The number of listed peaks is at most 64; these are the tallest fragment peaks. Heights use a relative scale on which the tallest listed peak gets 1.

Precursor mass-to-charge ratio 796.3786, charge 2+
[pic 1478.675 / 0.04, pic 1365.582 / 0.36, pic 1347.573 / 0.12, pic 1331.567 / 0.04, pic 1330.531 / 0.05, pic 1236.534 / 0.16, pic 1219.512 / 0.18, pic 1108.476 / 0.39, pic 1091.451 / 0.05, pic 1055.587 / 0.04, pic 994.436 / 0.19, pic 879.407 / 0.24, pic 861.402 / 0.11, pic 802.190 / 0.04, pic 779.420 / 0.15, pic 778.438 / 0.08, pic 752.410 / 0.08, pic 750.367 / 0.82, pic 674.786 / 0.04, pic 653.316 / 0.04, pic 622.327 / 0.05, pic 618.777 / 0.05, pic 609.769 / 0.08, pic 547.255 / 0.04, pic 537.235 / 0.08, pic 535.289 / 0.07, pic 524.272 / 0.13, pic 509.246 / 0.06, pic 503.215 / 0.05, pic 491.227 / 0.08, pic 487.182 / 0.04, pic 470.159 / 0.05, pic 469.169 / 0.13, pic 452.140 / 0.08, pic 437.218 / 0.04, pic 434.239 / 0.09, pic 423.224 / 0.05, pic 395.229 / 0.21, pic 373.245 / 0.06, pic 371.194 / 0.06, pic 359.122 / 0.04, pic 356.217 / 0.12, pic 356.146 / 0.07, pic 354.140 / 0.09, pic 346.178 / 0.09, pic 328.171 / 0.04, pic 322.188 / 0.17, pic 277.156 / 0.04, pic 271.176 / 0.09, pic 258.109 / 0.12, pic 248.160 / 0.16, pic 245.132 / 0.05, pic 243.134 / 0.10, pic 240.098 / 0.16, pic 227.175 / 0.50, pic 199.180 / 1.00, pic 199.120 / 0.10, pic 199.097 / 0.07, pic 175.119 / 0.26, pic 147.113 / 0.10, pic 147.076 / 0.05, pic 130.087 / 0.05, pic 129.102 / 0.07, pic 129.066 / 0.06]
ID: IIEQNDEPEEFTK
Posterior probability: 0.99
Next best: none
Modifications: none
Elemental formula: C69H106N16O27
Calculated mass: 1590.7413 Da
Precursor mass error: +0.8 ppm
Cleavages seen: 12 of 12
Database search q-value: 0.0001
Source protein: Gelsolin-like domain-containing protein (PSYICH_LOCUS4368, A0A9P0G7W8)
Measured neutral mass: 1590.743 Da
Residues the ladder does not order: none
Assigned peaks: y(1)-18 = 129.102, y(1)-17 = 130.087, y(1) = 147.113, a(2) = 199.180, b(2) = 227.175, internal-EQ-18 = 240.098, internal-IE = 243.134, y(2) = 248.160, internal-EQ = 258.109, internal-EPE = 356.146, b(3) = 356.217, internal-NDE = 359.122, internal-IEQ = 371.194, y(3) = 395.229, internal-EQND = 487.182, internal-PEEF = 503.215, y(4) = 524.272, y(10)-18^2+ = 609.769, y(10)^2+ = 618.777, y(5) = 653.316, y(11)-17^2+ = 674.786, y(6) = 750.367, y(7)-18 = 861.402, y(7) = 879.407, y(8) = 994.436, y(9)-17 = 1091.451, y(9) = 1108.476, y(10)-17 = 1219.512, y(10) = 1236.534, y(11)-18 = 1347.573, y(11) = 1365.582, y(12) = 1478.675

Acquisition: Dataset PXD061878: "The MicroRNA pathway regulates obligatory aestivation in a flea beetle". Sample organism: Psylliodes chrysocephalus. Sample details: material: whole body, adult females (pool of 4). Cleaved with trypsin. Acquired on Q Exactive with HCD.